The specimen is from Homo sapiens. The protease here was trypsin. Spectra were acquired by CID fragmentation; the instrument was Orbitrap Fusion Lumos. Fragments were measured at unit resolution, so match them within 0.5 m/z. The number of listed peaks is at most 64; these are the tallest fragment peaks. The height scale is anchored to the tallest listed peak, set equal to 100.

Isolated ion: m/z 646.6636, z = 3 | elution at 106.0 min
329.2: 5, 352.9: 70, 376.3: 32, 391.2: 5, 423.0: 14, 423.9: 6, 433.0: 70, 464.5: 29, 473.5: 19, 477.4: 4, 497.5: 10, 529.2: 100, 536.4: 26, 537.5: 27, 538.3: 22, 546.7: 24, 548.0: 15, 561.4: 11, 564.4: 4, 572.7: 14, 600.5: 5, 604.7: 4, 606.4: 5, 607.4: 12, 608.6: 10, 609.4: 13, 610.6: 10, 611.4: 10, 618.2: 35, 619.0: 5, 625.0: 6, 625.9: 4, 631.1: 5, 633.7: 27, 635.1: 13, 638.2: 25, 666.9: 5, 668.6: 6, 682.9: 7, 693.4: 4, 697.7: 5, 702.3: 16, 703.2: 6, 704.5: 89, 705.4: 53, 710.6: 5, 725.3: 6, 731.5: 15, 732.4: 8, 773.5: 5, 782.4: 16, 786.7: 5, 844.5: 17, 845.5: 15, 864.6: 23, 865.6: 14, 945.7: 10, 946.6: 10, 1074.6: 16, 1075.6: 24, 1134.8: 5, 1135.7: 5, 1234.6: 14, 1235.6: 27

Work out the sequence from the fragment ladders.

With a charge of 3+, the precursor at m/z 646.6636 amounts to 1936.969 Da as a neutral molecule.

y series, C-terminal residue first, counted from water plus a proton (19.018):
y1 376.3: +357.3 = K(+229.16)
y2 536.4: +160.1 = C(+57.02)
y3 607.4: +71.0 = A
y4 704.5: +97.1 = P
y5 864.6: +160.1 = C(+57.02)
Remainder from the last y ion to MH+: 1073.4 = an unassigned stretch

The b ladder begins at 1.007 (a proton) and is read from the N-terminus:
b 600.5: +599.5 = an unassigned stretch
b 731.5: +131.0 = M
b 844.5: +113.0 = L/I
b 945.7: +101.2 = T
b 1074.6: +128.9 = E
b 1234.6: +160.0 = C(+57.02)

Combined: <gap 599.5>MLTEC(cam)PAC(cam)K(tmt). These steps give only the mass of each gap. Any L could be I.

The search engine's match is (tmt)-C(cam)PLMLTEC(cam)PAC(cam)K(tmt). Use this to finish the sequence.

599.5 Da is (tmt)-C(cam)PL, whose residues add up to 599.330.
Whole peptide: calculated 1936.965 Da, measured 1936.969.

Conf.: confident, 99%
Peak labels: y4 2+ at 352.9; y1 at 376.3; y5 2+ at 433.0; b6-H2O 2+ at 464.5; b6 2+ at 473.5; y6 2+ at 497.5; y2 at 536.4; y7 2+ at 548.0; b3 at 600.5; y3 at 607.4; b8 2+ at 618.2; b10 2+ at 702.3; y4 at 704.5; y4 iso1 at 705.4; b4 at 731.5; b4 iso1 at 732.4; b5 at 844.5; y5 at 864.6; y5 iso1 at 865.6; b6 at 945.7; b7 at 1074.6; b8 at 1234.6